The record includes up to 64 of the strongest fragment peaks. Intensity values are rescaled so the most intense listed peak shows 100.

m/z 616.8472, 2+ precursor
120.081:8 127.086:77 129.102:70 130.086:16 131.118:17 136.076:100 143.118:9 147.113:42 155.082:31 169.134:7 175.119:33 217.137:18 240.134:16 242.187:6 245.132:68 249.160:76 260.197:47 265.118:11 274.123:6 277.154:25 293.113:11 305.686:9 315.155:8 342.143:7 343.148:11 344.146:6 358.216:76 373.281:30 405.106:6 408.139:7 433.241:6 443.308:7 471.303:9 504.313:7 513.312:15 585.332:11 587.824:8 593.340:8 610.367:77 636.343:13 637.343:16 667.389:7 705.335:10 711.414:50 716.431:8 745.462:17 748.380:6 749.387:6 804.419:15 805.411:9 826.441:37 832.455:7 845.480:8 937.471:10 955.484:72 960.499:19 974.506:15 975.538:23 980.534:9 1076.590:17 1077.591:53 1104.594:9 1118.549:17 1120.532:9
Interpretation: KETEPIAFGLK
Confidence in the match: firm, 98%
PTMs: none; Molecular formula: C57H93N13O17; Calculated mass: 1231.6812 Da; Precursor mass error: -1.1 ppm; Intensity explained: 21%; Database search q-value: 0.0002; Stretches of unproven order: E2-E4, P5-G9
Interpreted peaks: y1 147.113; y2 260.197; y7 745.462; y10 1104.594; y1-H2O 129.102; y1-NH3 130.086; y2-H2O 242.187; b2-H2O 240.134; b9-H2O 955.484; F immonium 120.081

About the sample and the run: Conditions of this sample: organism: Metallosphaera javensis and Candidatus Micrarchaeota ARM-1; material: whole cells; treatment: co-culture with symbiont ARM-1. The peptides come from proteins digested with trypsin. The instrument in this experiment was Orbitrap Exploris 480; ions were fragmented by HCD.